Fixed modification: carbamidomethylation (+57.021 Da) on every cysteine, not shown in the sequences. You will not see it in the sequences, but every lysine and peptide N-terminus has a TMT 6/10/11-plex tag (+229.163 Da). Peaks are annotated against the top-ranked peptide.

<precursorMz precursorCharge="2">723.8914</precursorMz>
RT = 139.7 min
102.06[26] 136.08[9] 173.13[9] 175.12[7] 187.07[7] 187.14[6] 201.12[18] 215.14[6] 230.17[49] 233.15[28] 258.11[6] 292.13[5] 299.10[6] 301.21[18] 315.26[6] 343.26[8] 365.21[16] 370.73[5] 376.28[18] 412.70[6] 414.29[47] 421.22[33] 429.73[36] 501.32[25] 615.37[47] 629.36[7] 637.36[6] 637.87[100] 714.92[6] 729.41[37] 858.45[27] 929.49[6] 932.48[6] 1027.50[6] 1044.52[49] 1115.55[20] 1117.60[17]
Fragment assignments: {"233.15": "y2 +TL", "301.21": "b1 +A", "414.29": "b2 +I", "501.32": "b3 +S", "615.37": "b4 +N", "729.41": "b5 +N", "858.45": "b6 +E", "929.49": "b7 +A", "1044.52": "b8 +D", "1115.55": "b9 +A", "215.14": "y2-H2O", "1027.50": "b8-NH3", "173.13": "IS-CO internal", "187.07": "AD internal", "201.12": "IS internal", "258.11": "ADA internal", "102.06": "Imm-E", "230.17": "intact tag"}
Hits:
1) AISNNEADAVTL (confidence 99%)
Elemental formula: C58[13C]4H104N15[15N]O23
Calculated mass: 1445.7565 Da
Mass error: +8.1 ppm
Matched intensity: 59%
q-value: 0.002
From protein: Serotransferrin (TF, Q29443)
Location: 69-80
Protein's organism: Bos taurus
Neutral mass: 1445.768 Da
Cleavage: one end was not made by the enzyme

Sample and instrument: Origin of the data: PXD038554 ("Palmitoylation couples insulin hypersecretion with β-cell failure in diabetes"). The sample was taken from Mus musculus. Experimental condition: material: pancreatic islets; extract: acyl-RAC palmitoylated protein enrichment. Digestion: trypsin. Spectra were acquired on Q Exactive HF.